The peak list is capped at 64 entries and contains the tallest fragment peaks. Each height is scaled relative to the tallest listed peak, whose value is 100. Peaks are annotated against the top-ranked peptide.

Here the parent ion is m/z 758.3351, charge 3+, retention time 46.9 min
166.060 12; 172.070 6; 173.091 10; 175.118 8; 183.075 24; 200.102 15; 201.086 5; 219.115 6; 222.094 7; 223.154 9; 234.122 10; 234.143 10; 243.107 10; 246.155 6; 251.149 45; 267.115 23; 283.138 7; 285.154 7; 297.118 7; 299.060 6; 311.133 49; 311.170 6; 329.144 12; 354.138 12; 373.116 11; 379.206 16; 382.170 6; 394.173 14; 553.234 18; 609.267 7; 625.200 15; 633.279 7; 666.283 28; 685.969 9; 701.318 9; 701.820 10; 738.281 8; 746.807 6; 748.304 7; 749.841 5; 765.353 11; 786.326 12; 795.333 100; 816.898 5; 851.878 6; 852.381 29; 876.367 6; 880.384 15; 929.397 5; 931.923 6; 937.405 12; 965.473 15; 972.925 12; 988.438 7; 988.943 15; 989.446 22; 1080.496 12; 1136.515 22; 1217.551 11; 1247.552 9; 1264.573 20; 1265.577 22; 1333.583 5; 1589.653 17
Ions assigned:
234.143 y2
394.173 y3
609.267 y5
666.283 y6
765.353 y7
852.381 y8
965.473 y9
1080.496 y10
1217.551 y11
746.807 y13^2
1589.653 y14
795.333 y14^2
851.878 y15^2
880.384 y16^2
937.405 y17^2
972.925 y18^2
201.086 b2
329.144 b3
786.326 y14-H2O^2
183.075 b2-H2O
311.133 b3-H2O
382.170 b4-H2O
553.234 b6-H2O
173.091 a2
172.070 NG internal
200.102 AQ internal
243.107 ANG internal
285.154 NGL internal
373.116 PC[Carbamidomethyl]D internal
625.200 PC[Carbamidomethyl]DHD internal
738.281 PC[Carbamidomethyl]DHDL internal
Peptide: EAQANGLPC[Carbamidomethyl]DHDLSVGSQC[Carbamidomethyl]SK - 99%
Mods: carbamidomethylation on C9 and carbamidomethylation on C19
Molecular formula: C90H145N29O36S2
Theoretical neutral mass: 2271.9848 Da
Explained intensity: 58%
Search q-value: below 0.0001
Organism: Sparus aurata
Neutral mass: 2271.983 Da

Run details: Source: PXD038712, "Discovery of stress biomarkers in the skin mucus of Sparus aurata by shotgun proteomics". In terms of species, the sample is from Sparus aurata. Sample conditions: material: skin mucus; treatment: hypoxia. Proteolytic enzyme: trypsin. Mass spectrometer used: Q Exactive.